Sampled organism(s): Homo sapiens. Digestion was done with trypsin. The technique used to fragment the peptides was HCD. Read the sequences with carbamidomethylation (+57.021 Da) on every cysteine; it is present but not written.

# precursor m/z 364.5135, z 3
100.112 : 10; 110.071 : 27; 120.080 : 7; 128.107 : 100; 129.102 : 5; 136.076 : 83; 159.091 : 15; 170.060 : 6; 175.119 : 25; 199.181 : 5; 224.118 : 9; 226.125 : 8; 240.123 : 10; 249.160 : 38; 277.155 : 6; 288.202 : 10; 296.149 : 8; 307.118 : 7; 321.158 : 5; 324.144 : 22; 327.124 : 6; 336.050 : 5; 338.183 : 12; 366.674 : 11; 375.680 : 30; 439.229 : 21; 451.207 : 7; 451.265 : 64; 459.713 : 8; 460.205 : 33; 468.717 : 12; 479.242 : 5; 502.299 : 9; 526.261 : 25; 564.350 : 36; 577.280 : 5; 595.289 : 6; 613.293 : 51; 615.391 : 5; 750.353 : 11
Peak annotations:
128.107 a1
136.076 imm(Y)
613.293 y5
460.205 y7-NH3++
375.680 y6++
110.071 imm(H)
526.261 y4
175.119 y1
324.144 internal-WH
439.229 y3
159.091 imm(W)
338.183 y2
468.717 y7++
750.353 y6
366.674 y6-H2O++
240.123 b3++
296.149 internal-WH-CO
459.713 y7-H2O++
595.289 y5-H2O
479.242 b3
321.158 y2-NH3
Interpretation: (+42.01)-IWHSSTYR
Conf.: 0.99
Other candidates: n/a
Chemical formula: C50H70N14O14 | Calculated monoisotopic mass: 1090.5196 Da | Error: -0.8 ppm | Matched intensity: 68% | Precursor neutral mass: 1090.519 Da | Stretches of unproven order: none